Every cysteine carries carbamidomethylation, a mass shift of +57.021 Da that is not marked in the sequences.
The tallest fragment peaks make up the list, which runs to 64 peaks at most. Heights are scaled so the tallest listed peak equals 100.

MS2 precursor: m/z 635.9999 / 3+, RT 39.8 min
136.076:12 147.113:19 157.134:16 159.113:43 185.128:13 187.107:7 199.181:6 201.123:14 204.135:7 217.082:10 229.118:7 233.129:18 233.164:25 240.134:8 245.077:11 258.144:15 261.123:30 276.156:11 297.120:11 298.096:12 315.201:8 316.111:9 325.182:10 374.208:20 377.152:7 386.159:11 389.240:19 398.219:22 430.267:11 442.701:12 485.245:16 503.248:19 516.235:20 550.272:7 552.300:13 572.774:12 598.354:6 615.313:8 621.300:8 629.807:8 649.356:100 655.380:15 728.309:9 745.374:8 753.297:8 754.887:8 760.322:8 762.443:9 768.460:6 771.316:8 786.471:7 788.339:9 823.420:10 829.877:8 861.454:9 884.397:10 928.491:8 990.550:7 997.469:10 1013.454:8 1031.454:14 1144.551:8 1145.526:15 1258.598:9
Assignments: 136.076 is Imm-Y, 147.113 is y1, 201.123 is internal DL-CO, 229.118 is internal DL, 233.129 is internal PY-CO, 233.164 is a2, 258.144 is y2-H2O, 261.123 is internal PY, 276.156 is y2, 298.096 is internal HC, 325.182 is y5²⁺, 374.208 is internal IPY, 389.240 is y3, 398.219 is b3, 503.248 is internal PYLE, 516.235 is b8²⁺, 552.300 is y4, 572.774 is b9²⁺, 649.356 is y5, 754.887 is y12²⁺, 762.443 is y6, 788.339 is b6, 823.420 is y13²⁺, 990.550 is y8, 1013.454 is b8-H2O, 1031.454 is b8, 1144.551 is b9
Top candidate: FLHCTEKDLIPYLEK (confidence 99%)
Mods: only the fixed ones; Formula: C88H136N20O25S; Monoisotopic mass: 1904.9706 Da; Precursor mass error: +3.8 ppm; Intensity explained: 55%; Bonds covered: 11 of 14; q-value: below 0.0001; Species: Homo sapiens; Precursor neutral mass: 1904.978 Da

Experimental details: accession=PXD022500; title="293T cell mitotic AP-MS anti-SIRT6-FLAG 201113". The sample was sourced from Homo sapiens. Protease for the digest: trypsin. The mass spectrometer used was Q Exactive HF, with HCD as the fragmentation method.